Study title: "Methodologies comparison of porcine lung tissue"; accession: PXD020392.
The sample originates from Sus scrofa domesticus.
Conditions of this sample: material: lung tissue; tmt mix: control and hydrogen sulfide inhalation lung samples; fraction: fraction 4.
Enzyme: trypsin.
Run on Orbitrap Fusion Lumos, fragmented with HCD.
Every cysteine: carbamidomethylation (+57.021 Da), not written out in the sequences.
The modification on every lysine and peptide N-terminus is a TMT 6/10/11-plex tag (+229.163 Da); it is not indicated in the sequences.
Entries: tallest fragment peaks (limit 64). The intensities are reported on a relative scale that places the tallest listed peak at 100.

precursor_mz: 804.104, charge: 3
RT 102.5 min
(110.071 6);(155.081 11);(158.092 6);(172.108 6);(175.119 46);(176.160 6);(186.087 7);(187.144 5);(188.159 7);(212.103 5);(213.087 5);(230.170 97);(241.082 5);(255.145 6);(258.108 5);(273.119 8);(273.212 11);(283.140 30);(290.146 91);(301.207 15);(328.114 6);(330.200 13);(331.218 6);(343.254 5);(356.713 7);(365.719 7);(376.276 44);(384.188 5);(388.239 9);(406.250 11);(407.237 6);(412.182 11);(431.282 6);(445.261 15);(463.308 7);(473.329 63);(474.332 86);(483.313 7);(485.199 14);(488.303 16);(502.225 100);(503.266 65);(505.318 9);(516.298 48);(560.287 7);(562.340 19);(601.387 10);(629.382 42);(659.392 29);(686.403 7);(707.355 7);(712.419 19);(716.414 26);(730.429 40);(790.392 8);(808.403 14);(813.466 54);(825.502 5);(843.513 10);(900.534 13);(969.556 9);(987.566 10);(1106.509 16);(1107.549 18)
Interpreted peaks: 376.276 -> y1 +K, 505.318 -> y2 +E, 562.340 -> y3 +G, 659.392 -> y4 +P, 330.200 -> y4(2+), 716.414 -> y5 +G, 813.466 -> y6 +P, 407.237 -> y6(2+), 331.218 -> b1 +T, 445.261 -> b2 +N, 516.298 -> b3 +A, 629.382 -> b4 +I, 730.429 -> b5 +T, 843.513 -> b6 +L, 900.534 -> b7 +G, 987.566 -> b8 +S, 712.419 -> b5-H2O, 825.502 -> b6-H2O, 969.556 -> b8-H2O, 488.303 -> a3, 601.387 -> a4, 212.103 -> internal-GPG, 283.140 -> internal-QPG, 384.188 -> internal-SAQP, 412.182 -> internal-PGQE, 230.170 -> intact tag
Best candidate: TNAITLGSAQPGQEPGPGEK, 0.99
Mods: only the fixed ones; Share of listed intensity explained: 45%; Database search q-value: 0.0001; Protein match: Ras-related protein Rab-25 (RAB25, A0A8D1TGJ8); Protein positions: 187-206; Organism: Sus scrofa; Precursor neutral mass: 2409.290 Da; Order not shown by the fragments: A9-E14